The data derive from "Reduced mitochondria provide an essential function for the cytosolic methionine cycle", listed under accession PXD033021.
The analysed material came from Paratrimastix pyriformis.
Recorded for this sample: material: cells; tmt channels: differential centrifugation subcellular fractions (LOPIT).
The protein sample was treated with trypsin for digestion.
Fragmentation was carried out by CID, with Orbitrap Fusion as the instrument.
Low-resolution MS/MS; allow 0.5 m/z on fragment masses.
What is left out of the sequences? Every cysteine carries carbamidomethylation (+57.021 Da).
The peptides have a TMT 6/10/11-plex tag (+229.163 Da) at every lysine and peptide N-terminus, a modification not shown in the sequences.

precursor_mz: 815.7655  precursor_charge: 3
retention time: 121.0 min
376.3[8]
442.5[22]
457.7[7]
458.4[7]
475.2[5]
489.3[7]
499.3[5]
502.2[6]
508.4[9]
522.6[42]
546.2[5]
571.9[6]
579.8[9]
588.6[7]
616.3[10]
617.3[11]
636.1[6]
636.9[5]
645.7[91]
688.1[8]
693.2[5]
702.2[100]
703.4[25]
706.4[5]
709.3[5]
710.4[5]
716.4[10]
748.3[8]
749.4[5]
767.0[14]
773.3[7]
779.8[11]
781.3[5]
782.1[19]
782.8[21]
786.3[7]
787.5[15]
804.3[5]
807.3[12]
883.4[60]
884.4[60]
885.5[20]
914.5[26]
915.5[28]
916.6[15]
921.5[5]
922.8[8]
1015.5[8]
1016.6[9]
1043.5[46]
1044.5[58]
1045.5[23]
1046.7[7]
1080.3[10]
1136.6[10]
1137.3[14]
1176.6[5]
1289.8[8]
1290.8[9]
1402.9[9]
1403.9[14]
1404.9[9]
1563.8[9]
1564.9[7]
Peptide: NTTVGIVTCGGICPGLNDVIR
Estimated probability: 99%
Other contenders: none close
PTMs: only the fixed ones
Molecular formula: C100[13C]4H178N29[15N]O33S2
Monoisotopic mass: 2444.2719 Da
Error: +1.2 ppm
Intensity explained: 49%
Backbone bonds with an ion: 9 of 20
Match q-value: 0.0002
Protein: Pyrophosphate:fructose 6-phosphate phosphotransferase (PAPYR_7759, A0ABQ8UHM6)
Protein positions: 143-163
Organism: Paratrimastix pyriformis
Neutral mass: 2444.275 Da
Stretches of unproven order: N1-T3, V4-V7, C9-G11, G15-L16, D18-R21
Peak annotations: 442.5 y_8²⁺, 457.7 b_7²⁺, 502.2 y_4, 508.4 b_8²⁺, 522.6 y_9²⁺, 546.2 b_3, 616.3 y_5, 645.7 b_11²⁺, 702.2 b_12²⁺, 782.1 b_13²⁺, 786.3 y_7, 787.5 a_6, 807.3 y_15-NH3²⁺ or y_15-H2O²⁺, 883.4 y_8, 914.5 b_7, 915.5 b_16²⁺, 1015.5 b_8, 1043.5 y_9